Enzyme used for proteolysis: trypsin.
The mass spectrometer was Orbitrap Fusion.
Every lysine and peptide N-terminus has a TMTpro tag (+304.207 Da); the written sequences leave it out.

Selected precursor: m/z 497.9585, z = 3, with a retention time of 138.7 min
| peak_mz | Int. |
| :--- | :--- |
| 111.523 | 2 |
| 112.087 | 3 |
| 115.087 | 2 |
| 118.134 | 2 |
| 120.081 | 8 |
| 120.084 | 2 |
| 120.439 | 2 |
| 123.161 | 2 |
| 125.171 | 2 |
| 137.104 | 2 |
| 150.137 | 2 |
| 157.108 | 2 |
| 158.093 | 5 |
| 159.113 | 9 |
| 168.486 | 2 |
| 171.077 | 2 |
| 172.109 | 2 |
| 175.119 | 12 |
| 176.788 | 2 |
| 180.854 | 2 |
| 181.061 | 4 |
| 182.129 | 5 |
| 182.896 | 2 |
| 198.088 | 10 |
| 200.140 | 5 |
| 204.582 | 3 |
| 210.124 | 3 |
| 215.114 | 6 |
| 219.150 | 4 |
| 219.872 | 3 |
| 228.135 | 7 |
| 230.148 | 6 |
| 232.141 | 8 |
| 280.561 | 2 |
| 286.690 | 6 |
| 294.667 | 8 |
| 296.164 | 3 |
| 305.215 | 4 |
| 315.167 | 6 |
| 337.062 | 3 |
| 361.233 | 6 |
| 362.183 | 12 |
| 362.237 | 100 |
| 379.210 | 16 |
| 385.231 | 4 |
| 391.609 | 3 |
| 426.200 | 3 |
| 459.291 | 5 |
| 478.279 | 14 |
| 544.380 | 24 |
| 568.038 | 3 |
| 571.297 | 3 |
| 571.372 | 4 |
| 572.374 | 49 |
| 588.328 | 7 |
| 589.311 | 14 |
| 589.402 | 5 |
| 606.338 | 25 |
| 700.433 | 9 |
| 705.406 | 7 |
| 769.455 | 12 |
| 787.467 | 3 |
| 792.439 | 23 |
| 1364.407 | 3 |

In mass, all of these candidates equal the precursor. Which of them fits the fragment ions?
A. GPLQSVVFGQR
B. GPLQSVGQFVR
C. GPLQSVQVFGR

C. Matched b and y ions stand at 9 for A, 9 for B and 12 for C.

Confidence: 99%
Annotated peaks: immonium R-NH3 112.087, immonium F 120.081, y1-H2O 157.108, y1-NH3 158.093, y1 175.119, VQ-CO internal 200.140, y2-NH3 215.114, VQ internal 228.135, y2 232.141, cleaved tag 305.215, QSV internal 315.167, y3-NH3 362.183, b1 362.237, y3 379.210, b2 459.291, y4 478.279, a3 544.380, b3 572.374, y5-NH3 589.311, y5 606.338, b4 700.433, y6 705.406, b5-H2O 769.455, b5 787.467, y7 792.439